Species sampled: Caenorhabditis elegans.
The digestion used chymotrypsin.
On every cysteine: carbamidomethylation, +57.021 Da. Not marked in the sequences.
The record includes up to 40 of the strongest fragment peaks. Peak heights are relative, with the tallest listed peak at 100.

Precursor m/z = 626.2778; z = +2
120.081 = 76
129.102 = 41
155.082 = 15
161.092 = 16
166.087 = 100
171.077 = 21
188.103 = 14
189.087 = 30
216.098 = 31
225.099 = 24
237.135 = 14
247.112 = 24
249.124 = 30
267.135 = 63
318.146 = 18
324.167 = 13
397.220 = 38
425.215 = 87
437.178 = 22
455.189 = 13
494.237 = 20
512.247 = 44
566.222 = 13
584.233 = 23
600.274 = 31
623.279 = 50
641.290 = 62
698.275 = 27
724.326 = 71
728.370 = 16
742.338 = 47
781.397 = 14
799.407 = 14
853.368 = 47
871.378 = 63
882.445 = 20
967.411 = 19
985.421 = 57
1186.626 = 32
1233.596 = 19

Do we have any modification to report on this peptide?
None to report.

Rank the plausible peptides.
TSVHSETENTF (0.99)

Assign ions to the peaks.
166.087 → y1
425.215 → b4
120.081 → F immonium
724.326 → b7-H2O
871.378 → b8
267.135 → y2
641.290 → b6
985.421 → b9
623.279 → b6-H2O
853.368 → b8-H2O
742.338 → b7
512.247 → b5
397.220 → a4
216.098 → internal NT
189.087 → b2
249.124 → y2-H2O
225.099 → internal HS
171.077 → b2-H2O
494.237 → b5-H2O
967.411 → b9-H2O
161.092 → a2
188.103 → internal NT-CO
237.135 → internal VH
455.189 → internal HSET
324.167 → internal SVH

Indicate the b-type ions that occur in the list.
b2, b4, b5, b6, b7, b8 and b9.

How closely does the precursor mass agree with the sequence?
By calculation the m/z is 626.2780, which means an error of -0.4 ppm.

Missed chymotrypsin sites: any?
No.

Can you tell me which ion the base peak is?
m/z 166.087 represents y1, namely the last residue (F), charge 1+.